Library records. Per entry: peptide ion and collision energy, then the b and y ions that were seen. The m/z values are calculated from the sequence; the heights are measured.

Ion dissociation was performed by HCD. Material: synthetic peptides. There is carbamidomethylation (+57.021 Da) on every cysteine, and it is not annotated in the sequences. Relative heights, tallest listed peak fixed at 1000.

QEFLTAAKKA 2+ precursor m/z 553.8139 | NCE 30
218.150|670 <y2+>; 258.108|480 <b2+>; 295.187|50 <y6++>; 346.245|230 <y3+>; 351.729|70 <y7++>;
405.177|260 <b3+>; 417.282|150 <y4+>; 425.263|190 <y8++>; 509.290|130 <b9++>; 589.367|1000 <y6+>;
702.451|370 <y7+>; 849.519|720 <y8+>

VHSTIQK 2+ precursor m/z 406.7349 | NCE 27
147.113|220 <y1+>; 237.135|490 <b2+>; 275.171|90 <y2+>; 324.167|50 <b3+>; 357.201|1000 <y6++>;
388.255|50 <y3+>; 425.214|80 <b4+>; 489.303|50 <y4+>; 538.298|120 <b5+>; 576.335|640 <y5+>;
666.357|50 <b6+>; 713.394|70 <y6+>

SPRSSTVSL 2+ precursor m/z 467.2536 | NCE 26
132.102|240 <y1+>; 219.134|780 <y2+>; 308.656|10 <b6++>; 318.202|20 <y3+>; 358.190|50 <b7++>;
401.706|110 <b8++>; 515.257|20 <b5+>; 616.305|230 <b6+>; 715.373|1000 <b7+>; 802.405|360 <b8+>

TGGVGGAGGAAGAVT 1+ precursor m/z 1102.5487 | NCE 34
159.076|214 <b2+>; 216.098|1000 <b3+>; 219.134|214 <y2+>; 315.166|357 <b4+>; 347.193|71 <y4+>;
372.188|238 <b5+>; 418.230|95 <y5+>; 429.209|310 <b6+>; 489.267|48 <y6+>; 500.246|762 <b7+>;
546.288|24 <y7+>; 557.268|286 <b8+>; 603.310|119 <y8+>; 614.289|357 <b9+>; 685.326|762 <b10+>;
731.368|71 <y10+>; 756.363|405 <b11+>; 788.390|71 <y11+>; 813.385|357 <b12+>; 884.422|357 <b13+>;
983.490|119 <b14+>

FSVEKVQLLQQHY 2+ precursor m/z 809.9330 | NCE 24
182.081|30 <y1+>; 235.108|90 <b2+>; 319.140|450 <y2+>; 334.176|50 <b3+>; 447.199|160 <y3+>;
463.219|250 <b4+>; 575.257|290 <y4+>; 578.827|180 <y9++>; 586.837|20 <b10++>; 591.314|150 <b5+>;
643.349|230 <y10++>; 650.867|40 <b11++>; 688.341|310 <y5+>; 690.382|380 <b6+>; 692.883|260 <y11++>;
719.396|610 <b12++>; 736.399|180 <y12++>; 801.425|1000 <y6+>; 818.441|190 <b7+>; 929.484|310 <y7+>;
931.525|190 <b8+>; 1028.552|380 <y8+>; 1044.609|220 <b9+>; 1156.647|140 <y9+>; 1172.667|100 <b10+>;
1285.690|90 <y10+>; 1300.726|150 <b11+>; 1384.758|20 <y11+>

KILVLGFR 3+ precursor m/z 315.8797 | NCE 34
161.597|20 <y2++>; 175.119|460 <y1+>; 242.186|40 <b2+>; 322.187|120 <y2+>; 355.270|180 <b3+>;
379.209|1000 <y3+>; 454.339|180 <b4+>; 492.293|250 <y4+>

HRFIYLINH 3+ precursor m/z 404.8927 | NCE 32
147.587|60 <b2++>; 156.077|1000 <y1+>; 221.121|170 <b3++>; 270.120|320 <y2+>; 277.664|190 <b4++>;
294.167|170 <b2+>; 359.195|260 <b5++>; 383.204|170 <y3+>; 415.737|150 <b6++>; 441.236|210 <b3+>;
472.279|10 <b7++>; 496.288|120 <y4+>; 538.306|30 <y8++>; 554.320|340 <b4+>; 659.351|60 <y5+>;
717.383|400 <b5+>; 830.467|290 <b6+>; 943.551|20 <b7+>